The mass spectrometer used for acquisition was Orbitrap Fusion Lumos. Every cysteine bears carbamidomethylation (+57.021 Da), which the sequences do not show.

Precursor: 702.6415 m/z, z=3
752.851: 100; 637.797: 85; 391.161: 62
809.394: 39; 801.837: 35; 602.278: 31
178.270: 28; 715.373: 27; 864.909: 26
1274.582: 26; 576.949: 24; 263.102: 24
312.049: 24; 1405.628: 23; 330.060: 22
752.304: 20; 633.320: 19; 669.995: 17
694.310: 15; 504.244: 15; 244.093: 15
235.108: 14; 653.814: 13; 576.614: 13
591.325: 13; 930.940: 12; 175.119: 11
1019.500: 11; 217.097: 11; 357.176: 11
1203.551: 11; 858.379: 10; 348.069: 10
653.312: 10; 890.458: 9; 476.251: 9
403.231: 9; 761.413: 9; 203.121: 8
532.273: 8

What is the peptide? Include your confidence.
1. FDQLVMAS[Phospho]DEEKTEVER | firm, 99%

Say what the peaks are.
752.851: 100 y13-98^2; 637.797: 85 y11-98^2; 391.161: 62 b3
809.394: 39 y14-98^2; 801.837: 35 y13^2; 602.278: 31 y10-98^2
178.270: 28 unknown; 715.373: 27 unknown; 864.909: 26 unknown
1274.582: 26 y11-98; 576.949: 24 unknown; 263.102: 24 b2
312.049: 24 unknown; 1405.628: 23 y12-98; 330.060: 22 unknown
752.304: 20 y12^2; 633.320: 19 y5; 669.995: 17 unknown
694.310: 15 unknown; 504.244: 15 b4; 244.093: 15 int DQ
235.108: 14 a2; 653.814: 13 unknown; 576.614: 13 unknown
591.325: 13 unknown; 930.940: 12 y16-98^2; 175.119: 11 y1
1019.500: 11 y8; 217.097: 11 unknown; 357.176: 11 int DQL
1203.551: 11 y10-98; 858.379: 10 y14^2; 348.069: 10 unknown
653.312: 10 unknown; 890.458: 9 y7; 476.251: 9 a4
403.231: 9 y3; 761.413: 9 y6; 203.121: 8 unknown
532.273: 8 y4

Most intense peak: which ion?
m/z 752.851 is y13-98^2: the last 13 residues (VMASDEEKTEVER), charge 2+ after loss of phosphoric acid.

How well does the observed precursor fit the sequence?
With a calculated m/z of 702.6414, the error comes to +0.1 ppm.

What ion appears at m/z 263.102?
The ion at m/z 263.102 is b2, corresponding to the first 2 residues (FD), charge 1+.